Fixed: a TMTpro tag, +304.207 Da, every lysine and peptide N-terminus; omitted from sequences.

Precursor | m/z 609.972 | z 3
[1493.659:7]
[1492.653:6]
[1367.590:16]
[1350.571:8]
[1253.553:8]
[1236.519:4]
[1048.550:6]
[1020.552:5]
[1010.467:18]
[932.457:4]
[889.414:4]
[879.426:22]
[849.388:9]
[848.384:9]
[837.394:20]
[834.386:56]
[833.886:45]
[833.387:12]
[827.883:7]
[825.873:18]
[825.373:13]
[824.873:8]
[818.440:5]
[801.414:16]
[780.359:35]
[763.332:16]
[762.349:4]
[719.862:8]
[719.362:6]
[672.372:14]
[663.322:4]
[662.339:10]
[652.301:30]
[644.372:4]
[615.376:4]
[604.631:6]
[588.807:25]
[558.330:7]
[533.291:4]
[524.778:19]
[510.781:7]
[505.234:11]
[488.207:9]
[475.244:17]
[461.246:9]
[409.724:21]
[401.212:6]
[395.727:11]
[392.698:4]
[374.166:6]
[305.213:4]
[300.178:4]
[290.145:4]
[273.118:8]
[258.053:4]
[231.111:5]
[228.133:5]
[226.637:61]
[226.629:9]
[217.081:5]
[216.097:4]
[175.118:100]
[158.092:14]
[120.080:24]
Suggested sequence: RNNEMVQFNTDR
ID confidence: 99%
PTMs: only the fixed ones
Chemical formula: C69[13C]7H123N23[15N]2O25S
Calculated mass: 1826.9018 Da
Matched intensity: 61%
Backbone bonds with an ion: 10 of 11
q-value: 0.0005
Protein match: Myotilin (Myot, Q9JIF9)
Species: Mus musculus
Observed mass: 1826.894 Da
Marked peaks:
| m/z | ion |
|---|---|
| 120.080 | F immonium |
| 158.092 | y1-NH3 |
| 175.118 | y1 |
| 216.097 | internal-NT |
| 217.081 | internal-TD |
| 228.133 | internal-VQ |
| 231.111 | internal-MV |
| 273.118 | y2-NH3 |
| 290.145 | y2 |
| 305.213 | tag ion |
| 374.166 | y3-NH3 |
| 401.212 | b4-NH3²⁺ |
| 409.724 | b4²⁺ |
| 475.244 | b5²⁺ |
| 488.207 | y4-NH3 |
| 505.234 | y4 |
| 524.778 | b6²⁺ |
| 558.330 | b2-NH3 |
| 588.807 | b7²⁺ |
| 652.301 | y5 |
| 662.339 | b8²⁺ |
| 672.372 | b3-NH3 |
| 719.362 | b9²⁺ |
| 719.862 | b9²⁺ 13C |
| 762.349 | y6-H2O |
| 763.332 | y6-NH3 |
| 780.359 | y6 |
| 801.414 | b4-NH3 |
| 818.440 | b4 |
| 879.426 | y7 |
| 932.457 | b5-NH3 |
| 1010.467 | y8 |
| 1020.552 | a6 |
| 1048.550 | b6 |
| 1236.519 | y10-NH3 |
| 1253.553 | y10 |
| 1350.571 | y11-NH3 |
| 1367.590 | y11 |

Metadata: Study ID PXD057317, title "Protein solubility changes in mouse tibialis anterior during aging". The sample derives from Mus musculus. Recorded for this sample: material: tibialis anterior muscle; fraction: 54. Digestion: trypsin. Data were collected with HCD fragmentation on Orbitrap Exploris 480.